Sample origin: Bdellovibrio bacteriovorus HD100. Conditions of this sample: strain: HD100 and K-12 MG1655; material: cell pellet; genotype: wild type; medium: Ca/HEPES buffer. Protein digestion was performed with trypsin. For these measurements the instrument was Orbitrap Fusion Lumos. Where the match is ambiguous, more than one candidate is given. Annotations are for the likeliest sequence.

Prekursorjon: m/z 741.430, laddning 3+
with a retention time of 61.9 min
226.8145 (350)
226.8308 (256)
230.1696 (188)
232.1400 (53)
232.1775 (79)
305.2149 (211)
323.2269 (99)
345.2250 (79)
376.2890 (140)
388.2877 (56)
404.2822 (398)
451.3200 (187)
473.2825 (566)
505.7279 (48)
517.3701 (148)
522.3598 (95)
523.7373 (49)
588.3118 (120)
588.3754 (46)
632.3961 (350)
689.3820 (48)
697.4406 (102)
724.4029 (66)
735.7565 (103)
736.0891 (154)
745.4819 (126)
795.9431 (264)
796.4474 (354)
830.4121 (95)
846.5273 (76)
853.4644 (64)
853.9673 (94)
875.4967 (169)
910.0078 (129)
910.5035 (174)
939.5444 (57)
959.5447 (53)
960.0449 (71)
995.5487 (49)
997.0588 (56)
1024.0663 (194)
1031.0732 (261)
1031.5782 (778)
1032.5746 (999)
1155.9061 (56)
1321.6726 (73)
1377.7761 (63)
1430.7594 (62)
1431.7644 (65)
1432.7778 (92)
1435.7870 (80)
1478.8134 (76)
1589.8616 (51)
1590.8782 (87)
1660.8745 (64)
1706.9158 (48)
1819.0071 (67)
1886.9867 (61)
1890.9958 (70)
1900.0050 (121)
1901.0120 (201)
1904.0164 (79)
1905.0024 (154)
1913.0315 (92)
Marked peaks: 232.1400 is y_2 | 345.2250 is y_3 | 473.2825 is y_4 | 588.3118 is y_5 | 830.4121 is y_7 | 1590.8782 is y_11 | 795.9431 is y_11^2+ | 853.4644 is y_12^2+ | 1819.0071 is y_13 | 910.0078 is y_13^2+ | 404.2822 is b_1 | 517.3701 is b_2 | 632.3961 is b_3 | 745.4819 is b_4 | 846.5273 is b_5 | 875.4967 is b_10^2+ | 939.5444 is b_11^2+ | 376.2890 is a_1 | 735.7565 is p-NH3^3+ | 305.2149 is cleaved tag | 736.0891 is p-NH3^3+ isotope | 796.4474 is y_11^2+ isotope | 853.9673 is y_12^2+ isotope | 910.5035 is y_13^2+ isotope
Interpretation: (+304.21)-VIDLTNK(+304.21)NQDQLGR
Estimated confidence: very high
Modified residues: a TMTpro tag on the N-terminus and a TMTpro tag on K7 | Molecular formula: C83[13C]14H166N24[15N]4O30 | Theoretical neutral mass: 2221.2676 Da | Bond coverage: 10 of 13 | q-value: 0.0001 | Observed mass: 2221.268 Da